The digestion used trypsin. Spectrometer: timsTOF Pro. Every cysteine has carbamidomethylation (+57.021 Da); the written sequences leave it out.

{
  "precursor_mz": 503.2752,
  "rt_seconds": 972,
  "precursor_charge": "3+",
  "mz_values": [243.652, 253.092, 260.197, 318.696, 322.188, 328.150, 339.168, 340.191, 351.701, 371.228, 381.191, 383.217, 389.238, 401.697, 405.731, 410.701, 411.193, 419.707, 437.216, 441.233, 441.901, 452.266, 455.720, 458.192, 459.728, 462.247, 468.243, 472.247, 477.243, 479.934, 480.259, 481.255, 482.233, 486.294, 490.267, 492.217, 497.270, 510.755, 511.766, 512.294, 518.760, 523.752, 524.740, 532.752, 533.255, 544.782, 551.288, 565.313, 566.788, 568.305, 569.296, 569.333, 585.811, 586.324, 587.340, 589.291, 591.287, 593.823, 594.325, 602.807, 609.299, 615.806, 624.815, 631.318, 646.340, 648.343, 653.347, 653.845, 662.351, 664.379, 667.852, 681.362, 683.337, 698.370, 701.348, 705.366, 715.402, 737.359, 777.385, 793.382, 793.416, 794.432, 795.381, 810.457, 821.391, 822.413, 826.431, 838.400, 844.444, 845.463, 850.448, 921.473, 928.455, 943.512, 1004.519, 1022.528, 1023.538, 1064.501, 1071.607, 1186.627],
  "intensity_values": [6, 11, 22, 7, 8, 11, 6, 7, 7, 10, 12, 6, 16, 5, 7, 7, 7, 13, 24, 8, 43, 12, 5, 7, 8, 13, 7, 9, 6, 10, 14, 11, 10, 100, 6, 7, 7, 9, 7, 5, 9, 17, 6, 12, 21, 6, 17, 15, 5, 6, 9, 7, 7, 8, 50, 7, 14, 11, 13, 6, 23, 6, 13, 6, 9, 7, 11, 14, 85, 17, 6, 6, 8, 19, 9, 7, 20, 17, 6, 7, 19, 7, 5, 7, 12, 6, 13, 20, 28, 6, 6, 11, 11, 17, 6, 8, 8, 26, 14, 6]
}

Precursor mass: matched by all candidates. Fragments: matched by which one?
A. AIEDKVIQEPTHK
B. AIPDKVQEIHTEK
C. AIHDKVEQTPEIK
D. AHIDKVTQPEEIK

Answer: C
The counts of b and y ions that match are 2 for A, 3 for B, 22 for C and 14 for D.

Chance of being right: 0.99
What each peak is:
260.197	y2
389.238	y3
486.294	y4
243.652	y4^2
587.340	y5
715.402	y6
844.444	y7
943.512	y8
1071.607	y9
1186.627	y10
593.823	y10^2
662.351	y11^2
441.901	y11^3
322.188	b3
437.216	b4
565.313	b5
664.379	b6
793.416	b7
921.473	b8
1022.528	b9
511.766	b9^2
624.815	b11^2
681.362	b12^2
371.228	y3-H2O
569.333	y5-H2O
698.370	y6-NH3
826.431	y7-H2O
653.347	y11-H2O^2
653.845	y11-NH3^2
1004.519	b9-H2O
551.288	b10-H2O^2
615.806	b11-H2O^2
497.270	parent-H2O^3
253.092	int HD
328.150	int TPE
381.191	int HDK
441.233	int TPEI
480.259	int HDKV
594.325	y10^2 iso1
1023.538	b9 iso1